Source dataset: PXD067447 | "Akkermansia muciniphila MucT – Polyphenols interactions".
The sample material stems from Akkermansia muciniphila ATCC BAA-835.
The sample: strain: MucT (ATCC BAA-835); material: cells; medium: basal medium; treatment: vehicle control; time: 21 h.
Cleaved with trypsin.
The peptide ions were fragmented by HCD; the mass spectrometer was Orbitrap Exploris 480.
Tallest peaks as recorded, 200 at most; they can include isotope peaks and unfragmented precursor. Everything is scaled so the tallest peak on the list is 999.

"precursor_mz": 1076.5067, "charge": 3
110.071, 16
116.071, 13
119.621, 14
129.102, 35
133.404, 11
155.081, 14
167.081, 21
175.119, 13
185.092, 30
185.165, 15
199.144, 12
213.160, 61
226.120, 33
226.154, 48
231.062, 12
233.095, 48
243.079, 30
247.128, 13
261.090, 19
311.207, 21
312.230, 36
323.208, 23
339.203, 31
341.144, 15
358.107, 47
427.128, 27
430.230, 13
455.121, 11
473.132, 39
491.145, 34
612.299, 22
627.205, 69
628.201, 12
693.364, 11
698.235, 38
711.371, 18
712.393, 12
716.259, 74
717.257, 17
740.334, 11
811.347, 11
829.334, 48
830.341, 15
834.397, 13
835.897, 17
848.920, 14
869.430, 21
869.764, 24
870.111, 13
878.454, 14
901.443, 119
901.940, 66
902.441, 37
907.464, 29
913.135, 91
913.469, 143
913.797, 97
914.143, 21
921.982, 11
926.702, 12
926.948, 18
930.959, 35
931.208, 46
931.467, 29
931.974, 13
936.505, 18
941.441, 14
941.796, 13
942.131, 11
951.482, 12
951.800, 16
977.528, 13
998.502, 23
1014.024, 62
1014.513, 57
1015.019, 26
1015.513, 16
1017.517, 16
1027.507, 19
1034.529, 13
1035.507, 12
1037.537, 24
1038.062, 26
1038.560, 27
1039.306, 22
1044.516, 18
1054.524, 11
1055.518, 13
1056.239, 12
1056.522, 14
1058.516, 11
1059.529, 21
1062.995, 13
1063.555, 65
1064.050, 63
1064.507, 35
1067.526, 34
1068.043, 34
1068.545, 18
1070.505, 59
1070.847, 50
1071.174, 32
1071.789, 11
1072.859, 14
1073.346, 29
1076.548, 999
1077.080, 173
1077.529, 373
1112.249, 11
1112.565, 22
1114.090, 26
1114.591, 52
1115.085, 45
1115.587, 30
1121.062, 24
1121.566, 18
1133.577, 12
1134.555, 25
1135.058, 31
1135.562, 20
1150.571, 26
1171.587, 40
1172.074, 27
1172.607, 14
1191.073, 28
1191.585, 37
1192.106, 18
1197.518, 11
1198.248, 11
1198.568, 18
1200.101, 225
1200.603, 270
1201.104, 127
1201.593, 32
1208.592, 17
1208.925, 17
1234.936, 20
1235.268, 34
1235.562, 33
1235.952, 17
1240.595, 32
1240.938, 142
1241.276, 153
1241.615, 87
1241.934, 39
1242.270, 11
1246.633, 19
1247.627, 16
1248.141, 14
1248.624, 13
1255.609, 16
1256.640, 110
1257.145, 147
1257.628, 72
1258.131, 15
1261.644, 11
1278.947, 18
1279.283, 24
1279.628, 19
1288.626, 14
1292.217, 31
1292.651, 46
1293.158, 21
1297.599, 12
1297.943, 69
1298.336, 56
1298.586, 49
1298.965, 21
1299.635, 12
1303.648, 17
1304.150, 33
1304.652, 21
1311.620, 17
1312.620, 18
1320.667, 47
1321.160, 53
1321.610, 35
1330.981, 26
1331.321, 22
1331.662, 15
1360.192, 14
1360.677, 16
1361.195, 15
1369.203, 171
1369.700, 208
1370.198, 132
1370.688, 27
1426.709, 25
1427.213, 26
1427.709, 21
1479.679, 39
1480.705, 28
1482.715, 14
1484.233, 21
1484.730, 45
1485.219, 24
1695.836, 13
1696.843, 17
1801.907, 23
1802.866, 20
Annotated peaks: 247.128 -> y2+ +DI | 1479.679 -> y13+ | 740.334 -> y13++ | 1801.907 -> y16+ +PPK | 901.443 -> y16++ | 1014.024 -> y18++ +PK | 1063.555 -> y19++ +V | 1171.587 -> y21++ +TD | 1200.101 -> y22++ +G | 1256.640 -> y23++ +I | 1320.667 -> y25++ +GA | 1369.203 -> y26++ +P | 951.482 -> y27+++ +D | 1484.233 -> y28++ +D | 261.090 -> b2+ +EM | 491.145 -> b4+ +DD | 716.259 -> b7+ +PGA | 829.334 -> b8+ +I | 1121.062 -> b22++ | 1426.709 -> b27++ | 1197.518 -> y10-NH3+ | 1360.192 -> y26-H2O++ | 243.079 -> b2-H2O+ | 358.107 -> b3-H2O+ | 473.132 -> b4-H2O+ | 627.205 -> b6-H2O+ | 698.235 -> b7-H2O+ | 998.502 -> b20-H2O++ | 1112.565 -> b22-NH3++ | 1482.715 -> b28-NH3++ | 233.095 -> a2+ | 1070.505 -> prec-H2O+++ | 155.081 -> internal PG | 226.120 -> internal PGA | 226.154 -> internal PK | 231.062 -> internal DD | 323.208 -> internal PKP | 339.203 -> internal PGAI | 341.144 -> internal DPGA | 717.257 -> b7+ isotope | 830.341 -> b8+ isotope | 901.940 -> y16++ isotope | 902.441 -> y16++ 2nd isotope | 1064.050 -> y19++ isotope | 1070.847 -> prec-H2O+++ isotope | 1071.174 -> prec-H2O+++ 2nd isotope | 1121.566 -> b22++ isotope | 1200.603 -> y22++ isotope | 1201.104 -> y22++ 2nd isotope | 1257.145 -> y23++ isotope | 1321.160 -> y25++ isotope | 1369.700 -> y26++ isotope | 1370.198 -> y26++ 2nd isotope | 1370.688 -> y26++ 3rd isotope | 1427.213 -> b27++ isotope | 1427.709 -> b27++ 2nd isotope | 1484.730 -> y28++ isotope | 1485.219 -> y28++ 2nd isotope
Best hit: EMDDPGAIGTDVPKPPKPAPARSDDFFEDI, probability 90%
Formula: C142H215N35O49S
Monoisotopic mass: 3226.5129 Da
Intensity explained: 38%
Cleavages seen: 14 of 29
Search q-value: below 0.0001
Protein: Uncharacterized protein (Amuc_1910, B2UNK8)
Residues: 397-426
Taxon: Akkermansia muciniphila
Order not shown by the fragments: E1-M2, G6-A7, T10-D11, P13-K14, P15-K17, P18-R22, S23-F27, D29-I30